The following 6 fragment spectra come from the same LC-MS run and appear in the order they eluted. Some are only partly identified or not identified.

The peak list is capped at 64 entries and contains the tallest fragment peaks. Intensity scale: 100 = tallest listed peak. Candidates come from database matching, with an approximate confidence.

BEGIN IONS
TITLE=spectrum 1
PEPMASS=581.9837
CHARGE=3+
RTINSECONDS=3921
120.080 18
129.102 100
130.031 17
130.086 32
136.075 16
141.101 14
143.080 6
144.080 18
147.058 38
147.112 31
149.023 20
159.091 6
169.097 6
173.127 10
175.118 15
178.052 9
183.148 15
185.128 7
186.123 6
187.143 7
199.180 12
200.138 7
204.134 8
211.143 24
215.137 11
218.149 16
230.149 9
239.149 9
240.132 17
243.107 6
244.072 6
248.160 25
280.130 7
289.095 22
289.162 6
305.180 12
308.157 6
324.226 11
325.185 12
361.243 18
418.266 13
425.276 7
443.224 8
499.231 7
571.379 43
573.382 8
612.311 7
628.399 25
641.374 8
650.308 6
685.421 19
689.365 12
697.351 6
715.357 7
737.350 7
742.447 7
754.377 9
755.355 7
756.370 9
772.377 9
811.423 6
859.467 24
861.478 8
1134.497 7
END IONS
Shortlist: {"(cam)-QKELESIC(pam)NPIITK": "very low, 35%", "QKE(cam)LESIC(pam)NPIITK": "very low, 25%"}
The peaks do not settle the modification site.
Ion assignments (first sequence): 129.102 is y1-H2O | 130.086 is y1-NH3 | 147.112 is y1 | 230.149 is y2-H2O | 248.160 is y2 | 324.226 is int PII | 325.185 is int NPI | 361.243 is y3 | 425.276 is int PIIT | 443.224 is b3 | 499.231 is int IC(pam)NP | 571.379 is y5 | 685.421 is y6 | 754.377 is b6-H2O | 755.355 is b6-NH3 | 772.377 is b6 | 859.467 is y7

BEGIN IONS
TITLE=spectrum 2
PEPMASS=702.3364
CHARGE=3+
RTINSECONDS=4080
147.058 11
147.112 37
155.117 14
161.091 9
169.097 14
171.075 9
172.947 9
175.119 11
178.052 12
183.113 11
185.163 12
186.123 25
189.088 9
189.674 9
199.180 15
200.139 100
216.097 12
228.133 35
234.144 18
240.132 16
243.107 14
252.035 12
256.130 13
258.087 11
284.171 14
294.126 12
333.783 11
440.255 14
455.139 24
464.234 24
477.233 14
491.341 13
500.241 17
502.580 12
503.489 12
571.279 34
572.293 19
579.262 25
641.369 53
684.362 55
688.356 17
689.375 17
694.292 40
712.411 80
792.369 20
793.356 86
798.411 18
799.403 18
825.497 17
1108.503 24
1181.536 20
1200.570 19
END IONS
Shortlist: {"DRVEALNQADSIVN(deam)DTESK": "high, 99%"}
Calculated monoisotopic mass: 2103.9920 Da
Precursor mass error: -2.2 ppm
Explained intensity: 34%
Ion assignments: 147.112 is y1 | 234.144 is y2 | 464.234 is y4 | 500.241 is b4 | 571.279 is b5 | 579.262 is y5 | 684.362 is b6 | 694.292 is y6 | 793.356 is y7 | 798.411 is b7 | 1108.503 is y10 | 1181.536 is b11-H2O

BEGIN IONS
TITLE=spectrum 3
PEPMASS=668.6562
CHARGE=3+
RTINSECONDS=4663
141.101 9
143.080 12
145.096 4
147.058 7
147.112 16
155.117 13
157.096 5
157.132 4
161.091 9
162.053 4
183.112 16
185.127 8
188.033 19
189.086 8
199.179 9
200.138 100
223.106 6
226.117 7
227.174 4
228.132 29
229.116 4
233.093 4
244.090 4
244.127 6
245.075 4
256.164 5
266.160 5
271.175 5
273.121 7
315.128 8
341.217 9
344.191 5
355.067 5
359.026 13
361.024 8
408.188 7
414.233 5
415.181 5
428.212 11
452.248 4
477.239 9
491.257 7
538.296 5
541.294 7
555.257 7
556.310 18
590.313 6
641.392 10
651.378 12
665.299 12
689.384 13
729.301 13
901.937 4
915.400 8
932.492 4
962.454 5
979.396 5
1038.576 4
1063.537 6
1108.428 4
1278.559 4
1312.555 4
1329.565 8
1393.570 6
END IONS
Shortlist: {"NIIAAKN(deam)GLESYC(pam)FNM(ox)K": "fairly high, 90%"}
Calculated monoisotopic mass: 2002.9492 Da
Precursor mass error: -1.2 ppm
Explained intensity: 43%
Ion assignments: 147.112 is y1 | 200.138 is a2 | 228.132 is b2 | 256.164 is int IAA | 271.175 is int AAK | 341.217 is b3 | 344.191 is y3-CH4SO | 408.188 is y3 | 414.233 is int KN(deam)GL | 415.181 is int N(deam)GLE | 491.257 is y4-CH4SO | 555.257 is y4 | 665.299 is y5-CH4SO | 729.301 is y5 | 915.400 is y7-CH4SO | 979.396 is y7 | 1108.428 is y8 | 1329.565 is y11-CH4SO | 1393.570 is y11

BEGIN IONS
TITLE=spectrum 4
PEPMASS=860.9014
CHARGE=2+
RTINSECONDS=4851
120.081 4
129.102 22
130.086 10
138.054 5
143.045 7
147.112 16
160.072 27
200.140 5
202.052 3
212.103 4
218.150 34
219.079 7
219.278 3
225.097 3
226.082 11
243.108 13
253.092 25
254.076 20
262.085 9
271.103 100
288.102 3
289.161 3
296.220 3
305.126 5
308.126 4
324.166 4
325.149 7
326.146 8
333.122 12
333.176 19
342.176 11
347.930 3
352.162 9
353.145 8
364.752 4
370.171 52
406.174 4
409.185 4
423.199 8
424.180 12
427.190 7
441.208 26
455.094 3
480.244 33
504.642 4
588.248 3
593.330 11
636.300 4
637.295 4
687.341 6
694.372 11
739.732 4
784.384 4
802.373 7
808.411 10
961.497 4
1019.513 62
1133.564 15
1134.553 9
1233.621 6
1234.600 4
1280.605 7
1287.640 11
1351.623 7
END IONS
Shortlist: {"(fo)-NQVAM(ox)NPNNTIFDAK": "medium, 70%"}
Ion assignments: 120.081 is Imm-F | 129.102 is y1-H2O | 130.086 is y1-NH3 | 143.045 is b1 | 147.112 is y1 | 200.140 is y2-H2O | 212.103 is int NP | 218.150 is y2 | 219.079 is int AM(ox) | 243.108 is a2 | 253.092 is b2-H2O | 254.076 is b2-NH3 | 262.085 is int M(ox)N | 271.103 is b2 | 326.146 is int NPN | 333.122 is int AM(ox)N | 333.176 is y3 | 342.176 is a3 | 352.162 is b3-H2O | 353.145 is b3-NH3 | 370.171 is b3 | 423.199 is b4-H2O | 424.180 is b4-NH3 | 427.190 is int PNNT | 441.208 is b4 | 480.244 is y4 | 588.248 is b5 | 593.330 is y5 | 687.341 is int PNNTIF | 694.372 is y6 | 808.411 is y7 | 1019.513 is y9 | 1133.564 is y10 | 1351.623 is y12

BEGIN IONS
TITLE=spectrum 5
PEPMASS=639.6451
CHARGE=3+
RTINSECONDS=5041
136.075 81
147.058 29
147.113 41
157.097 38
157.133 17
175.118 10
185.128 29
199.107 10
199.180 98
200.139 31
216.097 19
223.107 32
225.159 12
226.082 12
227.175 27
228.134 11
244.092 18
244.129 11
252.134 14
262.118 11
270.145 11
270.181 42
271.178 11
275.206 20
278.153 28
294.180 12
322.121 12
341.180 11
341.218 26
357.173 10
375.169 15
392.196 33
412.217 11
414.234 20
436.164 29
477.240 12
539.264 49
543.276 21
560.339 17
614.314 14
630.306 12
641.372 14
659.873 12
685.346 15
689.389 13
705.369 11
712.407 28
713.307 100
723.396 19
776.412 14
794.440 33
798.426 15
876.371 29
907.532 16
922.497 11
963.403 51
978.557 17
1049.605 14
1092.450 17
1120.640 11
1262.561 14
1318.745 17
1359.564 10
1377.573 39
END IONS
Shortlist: {"GVIAAKN(deam)GLESYC(pam)FNMK": "medium, 70%"}
Ion assignments: 136.075 is Imm-Y | 147.113 is y1 | 157.097 is b2 | 157.133 is int IA-CO | 185.128 is int IA | 200.139 is int AK | 244.129 is int KN(deam) | 262.118 is int FN | 270.181 is b3 | 271.178 is int AAK | 278.153 is y2 | 322.121 is int C(pam)F | 341.218 is b4 | 375.169 is y3-NH3 | 392.196 is y3 | 414.234 is int KN(deam)GL | 436.164 is int C(pam)FN | 539.264 is y4 | 713.307 is y5 | 876.371 is y6 | 963.403 is y7 | 1092.450 is y8 | 1262.561 is y10 | 1359.564 is y11-H2O | 1377.573 is y11

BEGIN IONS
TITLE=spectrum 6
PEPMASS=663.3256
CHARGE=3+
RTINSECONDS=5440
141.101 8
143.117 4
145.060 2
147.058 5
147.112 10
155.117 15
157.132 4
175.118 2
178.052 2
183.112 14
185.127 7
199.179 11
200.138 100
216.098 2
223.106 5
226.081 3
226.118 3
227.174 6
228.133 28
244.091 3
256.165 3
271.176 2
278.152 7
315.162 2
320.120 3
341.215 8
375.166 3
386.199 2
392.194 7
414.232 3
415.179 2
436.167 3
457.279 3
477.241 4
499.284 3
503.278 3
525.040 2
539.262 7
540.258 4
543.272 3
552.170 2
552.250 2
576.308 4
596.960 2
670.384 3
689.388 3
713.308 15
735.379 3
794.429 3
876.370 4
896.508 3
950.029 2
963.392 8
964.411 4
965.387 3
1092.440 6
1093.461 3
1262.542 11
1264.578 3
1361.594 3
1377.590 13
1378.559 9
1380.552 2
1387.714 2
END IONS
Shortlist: {"NIIAAKN(deam)GLESYC(pam)FNMK": "fairly high, 90%"}
Calculated monoisotopic mass: 1986.9543 Da
Precursor mass error: +0.3 ppm
Explained intensity: 61%
Ion assignments: 147.112 is y1 | 157.132 is int IA-CO | 185.127 is int IA | 199.179 is int II-CO | 200.138 is a2 | 227.174 is int II | 228.133 is b2 | 256.165 is int IAA | 271.176 is int AAK | 278.152 is y2 | 315.162 is int AKN(deam) | 341.215 is b3 | 375.166 is y3-NH3 | 386.199 is int AAKN(deam) | 392.194 is y3 | 414.232 is int KN(deam)GL | 415.179 is int N(deam)GLE | 539.262 is y4 | 713.308 is y5 | 876.370 is y6 | 896.508 is b9 | 963.392 is y7 | 1092.440 is y8 | 1262.542 is y10

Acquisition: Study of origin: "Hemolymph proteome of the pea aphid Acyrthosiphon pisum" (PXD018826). The sample was sourced from Acyrthosiphon pisum. The sample: strain: LL01; material: hemolymph; extract: hemolymph supernatant, 2D gel spot, trypsin digest; fraction: 2D gel spot 7. Digestion was done with trypsin. Spectra were acquired on Q Exactive.